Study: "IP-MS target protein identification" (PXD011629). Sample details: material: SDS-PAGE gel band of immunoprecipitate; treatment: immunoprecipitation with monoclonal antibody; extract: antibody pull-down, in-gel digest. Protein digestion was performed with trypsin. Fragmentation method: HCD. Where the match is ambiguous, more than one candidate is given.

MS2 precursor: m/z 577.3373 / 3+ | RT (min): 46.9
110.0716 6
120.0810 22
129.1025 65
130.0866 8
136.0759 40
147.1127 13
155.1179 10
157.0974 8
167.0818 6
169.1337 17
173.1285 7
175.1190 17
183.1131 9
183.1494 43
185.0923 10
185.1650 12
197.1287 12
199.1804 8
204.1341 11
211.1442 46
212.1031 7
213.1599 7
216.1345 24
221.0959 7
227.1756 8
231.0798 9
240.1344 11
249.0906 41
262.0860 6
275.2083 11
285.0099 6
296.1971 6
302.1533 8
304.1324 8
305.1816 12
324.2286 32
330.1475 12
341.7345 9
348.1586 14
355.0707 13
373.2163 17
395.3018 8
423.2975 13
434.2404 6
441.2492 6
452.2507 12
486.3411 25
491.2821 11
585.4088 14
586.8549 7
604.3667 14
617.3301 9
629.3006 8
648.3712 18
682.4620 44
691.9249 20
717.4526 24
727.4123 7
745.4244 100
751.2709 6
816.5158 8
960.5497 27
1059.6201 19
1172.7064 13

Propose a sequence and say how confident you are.
M(ox)TVPILVSKPPVFTGK
Certainty: confident

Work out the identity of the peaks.
147.1127 (y1), 204.1341 (y2), 305.1816 (y3), 452.2507 (y4), 648.3712 (y6), 745.4244 (y7), 373.2163 (y7^2), 960.5497 (y9), 1059.6201 (y10), 1172.7064 (y11), 586.8549 (y11^2), 691.9249 (y13^2), 249.0906 (b2), 348.1586 (b3), 129.1025 (y1-H2O), 130.0866 (y1-NH3), 434.2404 (y4-H2O), 727.4123 (y7-H2O), 185.0923 (b2-CH4SO), 231.0798 (b2-H2O), 330.1475 (b3-H2O), 221.0959 (a2), 324.2286 (internal PIL), 423.2975 (internal VPIL), 441.2492 (internal PPVF), 120.0810 (imm(F))

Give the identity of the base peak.
Ion: y7. m/z: 745.4244. Corresponds to the last 7 residues (PPVFTGK), charge 1+.